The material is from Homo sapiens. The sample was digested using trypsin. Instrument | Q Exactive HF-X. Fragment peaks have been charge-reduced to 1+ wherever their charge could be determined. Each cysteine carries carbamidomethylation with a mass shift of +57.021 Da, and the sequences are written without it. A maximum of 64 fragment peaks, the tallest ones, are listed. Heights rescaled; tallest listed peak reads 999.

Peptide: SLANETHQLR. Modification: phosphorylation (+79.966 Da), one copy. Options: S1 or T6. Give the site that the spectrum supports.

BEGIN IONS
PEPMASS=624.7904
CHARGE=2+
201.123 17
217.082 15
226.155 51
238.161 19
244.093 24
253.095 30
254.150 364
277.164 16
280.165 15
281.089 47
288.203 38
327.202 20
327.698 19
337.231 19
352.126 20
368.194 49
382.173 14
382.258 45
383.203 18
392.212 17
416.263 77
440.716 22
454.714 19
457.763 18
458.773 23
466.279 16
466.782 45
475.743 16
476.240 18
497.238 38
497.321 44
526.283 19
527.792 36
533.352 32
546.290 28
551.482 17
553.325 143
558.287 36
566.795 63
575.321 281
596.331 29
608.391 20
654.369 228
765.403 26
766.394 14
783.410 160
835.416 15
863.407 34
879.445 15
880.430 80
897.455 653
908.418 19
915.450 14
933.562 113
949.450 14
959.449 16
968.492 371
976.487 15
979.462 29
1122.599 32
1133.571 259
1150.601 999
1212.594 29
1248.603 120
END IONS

Ion evidence (y5 at 654.369, y7 at 897.455 and y8 at 968.492) fits S1, not T6. The modification is on S1: S(ph)LANETHQLR.

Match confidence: secure, 99%
Interpreted peaks:
244.093,internal NE
253.095,a2
254.150,b3-H3PO4
281.089,b2
288.203,y2
352.126,b3
368.194,b4-H3PO4
383.203,y6-H2O++
392.212,y6++
416.263,y3
440.716,y7-NH3++
475.743,y8-H2O++
476.240,y8-NH3++
497.238,b5-H3PO4
553.325,y4
654.369,y5
765.403,y6-H2O
766.394,y6-NH3
783.410,y6
863.407,b8-H3PO4
879.445,y7-H2O
880.430,y7-NH3
897.455,y7
968.492,y8
976.487,b9-H3PO4